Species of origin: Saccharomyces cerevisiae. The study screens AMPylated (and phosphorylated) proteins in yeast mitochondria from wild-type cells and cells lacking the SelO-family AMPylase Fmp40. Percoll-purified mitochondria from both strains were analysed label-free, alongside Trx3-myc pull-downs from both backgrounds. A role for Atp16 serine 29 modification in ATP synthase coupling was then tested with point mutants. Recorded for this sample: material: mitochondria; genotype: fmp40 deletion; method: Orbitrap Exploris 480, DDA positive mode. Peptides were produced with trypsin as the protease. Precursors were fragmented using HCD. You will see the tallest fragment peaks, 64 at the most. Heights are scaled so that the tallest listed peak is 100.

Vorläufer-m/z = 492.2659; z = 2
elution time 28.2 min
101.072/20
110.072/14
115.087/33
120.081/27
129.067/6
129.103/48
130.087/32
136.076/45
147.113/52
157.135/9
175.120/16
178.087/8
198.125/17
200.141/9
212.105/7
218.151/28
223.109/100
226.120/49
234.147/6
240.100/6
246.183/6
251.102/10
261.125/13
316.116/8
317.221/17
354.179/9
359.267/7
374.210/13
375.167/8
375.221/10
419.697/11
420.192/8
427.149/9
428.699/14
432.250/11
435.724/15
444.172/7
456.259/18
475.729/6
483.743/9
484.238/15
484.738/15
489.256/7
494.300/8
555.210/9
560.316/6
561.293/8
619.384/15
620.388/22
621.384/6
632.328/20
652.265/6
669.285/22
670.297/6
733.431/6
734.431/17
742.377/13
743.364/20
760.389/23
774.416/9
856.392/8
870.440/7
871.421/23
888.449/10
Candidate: SYNPYLVK 0.99
Mods: none | Elemental formula: C47H70N10O13 | Intensity explained: 33% | Backbone bonds with an ion: 5 of 7 | Protein match: Protein PET54 (PET54, P10834) | Residues: 58-65 | Species: Saccharomyces cerevisiae | Precursor neutral mass: 982.517 Da | Order taken from the database: S1-Y2, P4-Y5
Identified fragments:
ion	m/z
y1	147.113
y2	246.183
y3	359.267
y5	619.384
y6	733.431
b2	251.102
y1-H2O	129.103
y1-NH3	130.087
a2	223.109
int PYL	374.210
int YNP	375.167
immonium Y	136.076